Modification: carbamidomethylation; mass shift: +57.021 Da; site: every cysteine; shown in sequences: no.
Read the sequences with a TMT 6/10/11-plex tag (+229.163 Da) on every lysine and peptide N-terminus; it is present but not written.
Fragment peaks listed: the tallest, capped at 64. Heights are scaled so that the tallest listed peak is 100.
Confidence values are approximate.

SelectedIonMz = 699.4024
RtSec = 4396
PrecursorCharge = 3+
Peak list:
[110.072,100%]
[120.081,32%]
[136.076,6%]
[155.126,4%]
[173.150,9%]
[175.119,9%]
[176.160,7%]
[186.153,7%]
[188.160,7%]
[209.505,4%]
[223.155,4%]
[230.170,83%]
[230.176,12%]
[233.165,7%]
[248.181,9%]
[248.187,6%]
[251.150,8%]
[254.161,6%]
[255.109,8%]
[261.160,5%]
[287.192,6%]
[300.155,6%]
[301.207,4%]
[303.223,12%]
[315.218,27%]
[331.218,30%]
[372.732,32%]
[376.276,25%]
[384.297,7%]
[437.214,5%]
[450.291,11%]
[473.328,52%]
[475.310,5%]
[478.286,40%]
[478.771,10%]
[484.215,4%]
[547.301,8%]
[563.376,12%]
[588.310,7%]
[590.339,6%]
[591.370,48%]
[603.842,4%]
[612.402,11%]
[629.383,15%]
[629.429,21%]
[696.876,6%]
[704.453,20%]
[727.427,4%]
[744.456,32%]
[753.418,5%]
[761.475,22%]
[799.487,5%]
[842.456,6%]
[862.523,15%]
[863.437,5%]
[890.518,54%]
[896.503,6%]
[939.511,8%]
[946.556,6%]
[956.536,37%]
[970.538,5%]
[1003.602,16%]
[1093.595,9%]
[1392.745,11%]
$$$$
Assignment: TFIIGELHPDDRPK
Probability correct: 99%
Close rivals: none
Theoretical neutral mass: 2095.1832 Da
Mass error: +1.0 ppm
Share of listed intensity explained: 84%
Bonds covered: 12 of 13
Neutral mass: 2095.185 Da
Interpreted peaks: 110.072: H immonium | 230.170: whole tag | 890.518: b6+ | 473.328: y2+ | 591.370: b3+ | 478.286: b2+ | 956.536: y6+ | 372.732: y4++ | 744.456: y4+ | 120.081: F immonium | 331.218: b1+ | 315.218: y3++ | 376.276: y1+ | 761.475: b5+ | 629.429: y3+ | 704.453: b4+ | 1003.602: b7+ | 862.523: a6+ | 563.376: a3+ | 303.223: a1+ | 1392.745: y10+ | 450.291: a2+ | 612.402: y3-NH3+ | 478.771: y6++ | 1093.595: y7+ | 939.511: y6-NH3+ | 251.150: internal-LH | 547.301: y7++ | 233.165: internal-FI-CO | 300.155: internal-IGE | 696.876: y10++ | 254.161: internal-RP | 842.456: y5-NH3+ | 753.418: y11++ | 261.160: internal-FI | 437.214: internal-GELH | 484.215: internal-PDDR | 603.842: y8++ | 727.427: y4-NH3+ | 223.155: internal-LH-CO

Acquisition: Sampled organism(s): Homo sapiens. The sample: run type: fraction series; material: cells; fraction: 5. The digestion used trypsin. Instrument and fragmentation method: Q Exactive HF, HCD.